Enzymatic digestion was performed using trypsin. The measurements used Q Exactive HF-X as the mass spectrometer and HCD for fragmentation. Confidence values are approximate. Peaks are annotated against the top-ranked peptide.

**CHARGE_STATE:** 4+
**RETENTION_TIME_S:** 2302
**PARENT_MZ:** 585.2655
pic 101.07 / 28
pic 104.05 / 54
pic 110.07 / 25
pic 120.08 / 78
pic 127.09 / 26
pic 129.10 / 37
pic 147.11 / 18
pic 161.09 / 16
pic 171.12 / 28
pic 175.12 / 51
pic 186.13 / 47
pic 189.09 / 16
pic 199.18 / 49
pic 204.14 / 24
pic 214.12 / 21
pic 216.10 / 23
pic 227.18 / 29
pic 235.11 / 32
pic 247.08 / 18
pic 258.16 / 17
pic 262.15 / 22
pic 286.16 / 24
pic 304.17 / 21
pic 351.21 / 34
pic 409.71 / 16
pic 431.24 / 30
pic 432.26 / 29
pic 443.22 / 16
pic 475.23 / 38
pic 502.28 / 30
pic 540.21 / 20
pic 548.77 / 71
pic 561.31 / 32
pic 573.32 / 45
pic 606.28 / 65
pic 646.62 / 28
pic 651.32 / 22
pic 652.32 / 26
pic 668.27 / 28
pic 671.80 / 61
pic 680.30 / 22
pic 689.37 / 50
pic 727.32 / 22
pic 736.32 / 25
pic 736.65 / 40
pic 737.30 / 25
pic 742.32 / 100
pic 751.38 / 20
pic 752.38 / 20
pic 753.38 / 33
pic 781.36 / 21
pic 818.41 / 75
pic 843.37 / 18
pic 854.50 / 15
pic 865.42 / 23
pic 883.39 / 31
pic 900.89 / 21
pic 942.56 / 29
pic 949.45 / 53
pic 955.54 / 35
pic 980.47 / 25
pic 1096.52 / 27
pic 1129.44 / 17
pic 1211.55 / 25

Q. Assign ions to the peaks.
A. immonium Q 101.07 | immonium M 104.05 | immonium H 110.07 | immonium F 120.08 | b2 171.12 | y1 175.12 | int. SQ 216.10 | int. MD 247.08 | y2 304.17 | y6^2 409.71 | y3 432.26 | y7^2 475.23 | y8^2 548.77 | y4 561.31 | y9^2 606.28 | y16^3 646.62 | y10^2 671.80 | y17^3 680.30 | y5 689.37 | y11-NH3^2 727.32 | y19^3 742.32 | b8 781.36 | y6 818.41 | y14^2 843.37 | y15^2 900.89 | y7 949.45 | y8 1096.52 | y9 1211.55

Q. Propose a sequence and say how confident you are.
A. IGETHDGASQMDFMEQEKER
Confidence: high, 99%

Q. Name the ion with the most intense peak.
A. The ion y19^3 accounts for m/z 742.32: the last 19 residues (GETHDGASQMDFMEQEKER), charge 3+.

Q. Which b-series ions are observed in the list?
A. b2 and b8.

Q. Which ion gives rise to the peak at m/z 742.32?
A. Ion: y19^3. m/z: 742.32. Corresponds to the last 19 residues (GETHDGASQMDFMEQEKER), charge 3+.

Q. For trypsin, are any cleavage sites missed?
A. Missed sites: 1, after K18.